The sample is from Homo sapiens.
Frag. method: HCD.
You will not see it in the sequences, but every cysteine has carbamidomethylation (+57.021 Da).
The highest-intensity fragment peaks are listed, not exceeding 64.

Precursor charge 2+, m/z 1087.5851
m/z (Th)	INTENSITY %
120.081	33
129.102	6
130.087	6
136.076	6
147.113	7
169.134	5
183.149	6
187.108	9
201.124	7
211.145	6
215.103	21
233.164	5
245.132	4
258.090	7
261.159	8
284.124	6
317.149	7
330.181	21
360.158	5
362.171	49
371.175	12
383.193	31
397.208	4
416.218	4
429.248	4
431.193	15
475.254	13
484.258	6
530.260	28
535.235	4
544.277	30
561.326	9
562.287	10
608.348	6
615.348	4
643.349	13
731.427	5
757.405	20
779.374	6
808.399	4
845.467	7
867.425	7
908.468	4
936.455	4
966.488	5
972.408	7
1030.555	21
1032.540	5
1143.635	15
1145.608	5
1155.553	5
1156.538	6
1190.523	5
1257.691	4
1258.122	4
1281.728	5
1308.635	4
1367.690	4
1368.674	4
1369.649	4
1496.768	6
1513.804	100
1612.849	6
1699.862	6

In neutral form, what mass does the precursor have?
From (m/z − 1.00728) × 2 we get 2173.156 Da.

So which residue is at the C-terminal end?
K, lysine.

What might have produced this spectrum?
{"DVFLSVPCILGQNGISDLVK": "99%"}

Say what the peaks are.
| m/z | ion |
|---|---|
| 120.081 | F immonium |
| 129.102 | y1-H2O |
| 130.087 | y1-NH3 |
| 147.113 | y1 |
| 187.108 | a2 |
| 201.124 | internal-LS |
| 215.103 | b2 |
| 233.164 | internal-FL-CO |
| 258.090 | internal-PC |
| 261.159 | internal-FL |
| 362.171 | b3 |
| 371.175 | internal-PCI |
| 475.254 | b4 |
| 484.258 | internal-PCIL |
| 544.277 | b5-H2O |
| 561.326 | y5 |
| 562.287 | b5 |
| 643.349 | b6-H2O |
| 731.427 | y7 |
| 757.405 | y14++ |
| 845.467 | y8 |
| 1030.555 | y10 |
| 1143.635 | y11 |
| 1496.768 | y14-NH3 |
| 1513.804 | y14 |

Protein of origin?
L-lactate dehydrogenase A chain (LDHA, P00338), residues 286 to 305.